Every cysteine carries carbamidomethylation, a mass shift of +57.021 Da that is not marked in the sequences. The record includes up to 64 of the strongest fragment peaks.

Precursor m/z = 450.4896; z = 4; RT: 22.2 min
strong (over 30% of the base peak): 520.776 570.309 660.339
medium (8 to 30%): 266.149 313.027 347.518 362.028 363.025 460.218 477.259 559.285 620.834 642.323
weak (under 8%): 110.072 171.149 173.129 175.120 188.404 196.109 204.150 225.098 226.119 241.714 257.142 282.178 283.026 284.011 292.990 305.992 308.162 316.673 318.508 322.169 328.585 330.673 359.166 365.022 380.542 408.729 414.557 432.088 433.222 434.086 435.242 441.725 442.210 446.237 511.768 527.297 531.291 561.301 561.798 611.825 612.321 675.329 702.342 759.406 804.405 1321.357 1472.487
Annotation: 175.120: y1 +R, 435.242: y3 +PY, 408.729: y6++ +RPQ, 477.259: y7++ +H, 318.508: y7+++, 520.776: y8++ +S, 347.518: y8+++, 620.834: y10++ +TV, 359.166: b3 +DSR, 460.218: b4 +T, 559.285: b5 +V, 660.339: b6 +T, 330.673: b6++, 759.406: b7 +V, 570.309: b10++ +SHR, 380.542: b10+++, 322.169: y5-NH3++, 511.768: y8-H2O++, 561.798: y9-NH3++, 611.825: y10-H2O++, 612.321: y10-NH3++, 442.210: b4-H2O, 642.323: b6-H2O, 561.301: b10-H2O++, 804.405: b14-NH3++, 531.291: a5, 446.237: parent-NH3++++, 225.098: int(SH), 226.119: int(PQ), 110.072: imm H
Peptide call: DSRTVTVSHRPQPYR
Conf.: 99%
Theoretical neutral mass: 1797.9234 Da; Intensity explained: 76%; Organism: Homo sapiens; Observed mass: 1797.929 Da; Residues whose order the peaks leave open: D1-R3, P11-Q12, P13-Y14

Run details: organism=Homo sapiens. Digested with trypsin. Fragmentation used: HCD.